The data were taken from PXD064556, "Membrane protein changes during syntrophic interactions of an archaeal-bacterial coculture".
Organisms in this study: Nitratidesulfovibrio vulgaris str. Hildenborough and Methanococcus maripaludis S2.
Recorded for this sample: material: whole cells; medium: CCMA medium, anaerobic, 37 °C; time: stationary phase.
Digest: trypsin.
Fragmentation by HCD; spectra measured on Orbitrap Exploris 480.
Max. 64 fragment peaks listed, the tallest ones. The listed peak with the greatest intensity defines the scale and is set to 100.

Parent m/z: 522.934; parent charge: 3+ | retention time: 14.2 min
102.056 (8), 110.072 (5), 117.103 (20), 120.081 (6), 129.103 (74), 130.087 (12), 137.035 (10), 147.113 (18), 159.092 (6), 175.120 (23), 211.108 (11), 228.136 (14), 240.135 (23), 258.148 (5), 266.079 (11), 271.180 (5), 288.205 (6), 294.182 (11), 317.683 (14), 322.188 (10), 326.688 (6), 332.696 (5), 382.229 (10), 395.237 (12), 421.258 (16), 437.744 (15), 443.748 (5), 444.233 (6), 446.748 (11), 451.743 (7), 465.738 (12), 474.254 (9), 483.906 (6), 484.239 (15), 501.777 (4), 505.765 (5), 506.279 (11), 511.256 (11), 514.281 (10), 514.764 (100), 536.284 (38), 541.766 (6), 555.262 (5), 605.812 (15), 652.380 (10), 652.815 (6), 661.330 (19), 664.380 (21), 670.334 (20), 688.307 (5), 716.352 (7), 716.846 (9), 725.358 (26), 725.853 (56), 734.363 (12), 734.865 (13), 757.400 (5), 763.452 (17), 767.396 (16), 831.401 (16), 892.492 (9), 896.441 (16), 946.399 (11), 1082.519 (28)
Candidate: VQEKWEDEKTFK
ID confidence: very strong, 99%
Mods: none
Theoretical neutral mass: 1565.7726 Da
Intensity explained: 43%
Backbone bonds with an ion: 9 of 11
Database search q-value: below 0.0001
Taxon: Methanococcus maripaludis
Precursor neutral mass: 1565.780 Da
Order not shown by the fragments: E8-T10
Fragment matches: 102.056 (imm. E), 120.081 (imm. F), 129.103 (y_1-18), 130.087 (y_1-17), 147.113 (y_1), 159.092 (imm. W), 211.108 (b_2-17), 228.136 (b_2), 294.182 (y_2), 317.683 (y_5-18^2), 326.688 (y_5^2), 541.766 (y_8^2), 605.812 (y_9^2), 661.330 (y_10-18^2), 670.334 (y_10^2), 725.358 (y_11-18^2), 725.853 (y_11-17^2), 734.363 (y_11^2), 734.865 (y_11^2 isotope), 767.396 (y_6), 896.441 (y_7), 1082.519 (y_8)